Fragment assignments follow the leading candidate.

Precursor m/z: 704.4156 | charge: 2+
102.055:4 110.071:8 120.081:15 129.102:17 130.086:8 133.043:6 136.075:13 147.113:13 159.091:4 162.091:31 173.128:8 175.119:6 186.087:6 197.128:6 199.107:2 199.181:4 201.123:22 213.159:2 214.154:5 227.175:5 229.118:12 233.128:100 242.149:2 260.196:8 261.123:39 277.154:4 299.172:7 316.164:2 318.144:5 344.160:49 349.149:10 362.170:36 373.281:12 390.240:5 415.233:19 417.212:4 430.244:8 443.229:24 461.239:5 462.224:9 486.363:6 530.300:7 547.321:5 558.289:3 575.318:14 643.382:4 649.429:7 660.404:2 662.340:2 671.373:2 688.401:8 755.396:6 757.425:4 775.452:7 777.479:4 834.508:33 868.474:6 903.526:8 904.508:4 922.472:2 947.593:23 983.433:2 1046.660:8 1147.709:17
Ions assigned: 129.102: y1-18; 130.086: y1-17; 136.075: imm Y; 147.113: y1; 173.128: internal-TV-28; 186.087: internal-GQ; 199.181: internal-LL-28; 201.123: internal-TV; 213.159: internal-VL; 227.175: internal-LL; 233.128: a2; 260.196: y2; 261.123: b2; 277.154: internal-YL; 299.172: internal-LGQ; 344.160: b3-18; 349.149: internal-GQY; 362.170: b3; 373.281: y3; 390.240: internal-YLL; 443.229: b4-18; 461.239: b4; 486.363: y4; 649.429: y5; 834.508: y7; 922.472: b8; 947.593: y8; 1046.660: y9; 1147.709: y10
What it could be:
- (+26)-AYTVLGQYLLLK	fairly confident, 85%
- something else	doubtful, 15%
Mods: an acetaldehyde adduct on the N-terminus
Monoisotopic mass: 1406.8173 Da
Matched intensity: 68%
Bond coverage: 9 of 11
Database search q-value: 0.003
Source protein: Barrier-to-autointegration factor-like protein (AaeL_AAEL008692, Q16Y17)
Organism: Aedes aegypti
Neutral mass: 1406.817 Da
Order not shown by the fragments: A1-Y2, G6-Q7

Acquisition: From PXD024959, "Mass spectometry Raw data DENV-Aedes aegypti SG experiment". Species in the dataset: Aedes aegypti and Dengue virus. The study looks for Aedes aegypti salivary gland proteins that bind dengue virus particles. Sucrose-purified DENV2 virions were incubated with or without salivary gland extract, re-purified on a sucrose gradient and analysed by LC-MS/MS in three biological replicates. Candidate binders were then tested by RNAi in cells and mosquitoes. The peptides result from digestion with trypsin.